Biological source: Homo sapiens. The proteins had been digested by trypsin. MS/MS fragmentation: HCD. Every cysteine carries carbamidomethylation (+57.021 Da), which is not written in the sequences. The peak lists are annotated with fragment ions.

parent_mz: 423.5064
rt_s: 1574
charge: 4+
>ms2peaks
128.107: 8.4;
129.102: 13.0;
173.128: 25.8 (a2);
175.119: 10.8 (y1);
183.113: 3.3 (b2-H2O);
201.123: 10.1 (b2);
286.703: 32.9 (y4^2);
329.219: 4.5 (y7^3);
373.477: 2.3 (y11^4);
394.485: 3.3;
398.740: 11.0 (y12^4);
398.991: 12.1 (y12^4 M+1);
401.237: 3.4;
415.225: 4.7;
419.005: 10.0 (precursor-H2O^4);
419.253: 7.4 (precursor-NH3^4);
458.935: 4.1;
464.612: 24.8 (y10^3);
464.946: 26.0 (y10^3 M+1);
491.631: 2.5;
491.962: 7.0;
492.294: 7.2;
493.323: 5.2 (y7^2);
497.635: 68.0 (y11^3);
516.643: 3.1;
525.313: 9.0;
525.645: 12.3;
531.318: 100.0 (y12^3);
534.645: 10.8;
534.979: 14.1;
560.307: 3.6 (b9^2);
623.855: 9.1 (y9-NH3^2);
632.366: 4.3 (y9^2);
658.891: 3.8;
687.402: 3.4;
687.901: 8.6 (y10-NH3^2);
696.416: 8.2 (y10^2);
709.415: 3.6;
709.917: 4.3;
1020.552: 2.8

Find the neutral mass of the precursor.
Taking the proton mass 1.00728 off the m/z and then multiplying by 4 gives 1689.996 Da.

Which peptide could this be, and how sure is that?
VTVKYDRKELRKR
Certainty: 99%